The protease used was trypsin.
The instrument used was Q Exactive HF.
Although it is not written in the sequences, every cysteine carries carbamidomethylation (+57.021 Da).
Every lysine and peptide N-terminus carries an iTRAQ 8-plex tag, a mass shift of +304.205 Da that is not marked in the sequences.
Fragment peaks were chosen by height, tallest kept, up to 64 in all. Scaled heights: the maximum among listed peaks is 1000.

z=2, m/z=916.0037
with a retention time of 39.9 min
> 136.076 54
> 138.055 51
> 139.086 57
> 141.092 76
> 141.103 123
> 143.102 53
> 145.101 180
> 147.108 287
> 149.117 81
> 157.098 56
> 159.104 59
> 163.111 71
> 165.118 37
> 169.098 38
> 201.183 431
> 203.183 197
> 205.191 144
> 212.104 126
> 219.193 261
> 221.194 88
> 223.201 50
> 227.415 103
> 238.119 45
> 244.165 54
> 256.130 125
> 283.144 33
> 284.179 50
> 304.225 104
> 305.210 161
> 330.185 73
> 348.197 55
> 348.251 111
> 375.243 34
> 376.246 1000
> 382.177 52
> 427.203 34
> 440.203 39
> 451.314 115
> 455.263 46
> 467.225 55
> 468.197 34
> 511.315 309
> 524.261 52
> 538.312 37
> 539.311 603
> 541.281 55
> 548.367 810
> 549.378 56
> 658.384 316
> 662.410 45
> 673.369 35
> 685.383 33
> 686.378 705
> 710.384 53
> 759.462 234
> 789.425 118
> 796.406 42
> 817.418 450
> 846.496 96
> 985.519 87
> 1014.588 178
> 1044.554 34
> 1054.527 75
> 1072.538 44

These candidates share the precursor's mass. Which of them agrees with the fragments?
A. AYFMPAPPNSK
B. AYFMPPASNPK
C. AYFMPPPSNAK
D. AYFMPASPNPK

Result: D, AYFMPASPNPK. Looking at matched b and y ions, we get 8 for A, 8 for B, 6 for C and 11 for D.

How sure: 0.99
Peaks accounted for:
451.314 y1
548.367 y2
662.410 y3
759.462 y4
846.496 y5
1014.588 y7
376.246 b1
539.311 b2
686.378 b3
817.418 b4
1072.538 b7
1054.527 b7-H2O
348.251 a1
511.315 a2
658.384 a3
789.425 a4
141.103 internal-PA-CO
169.098 internal-PA
212.104 internal-PN
238.119 internal-PAS-H2O
256.130 internal-PAS
467.225 internal-PASPN
136.076 Imm-Y
305.210 whole tag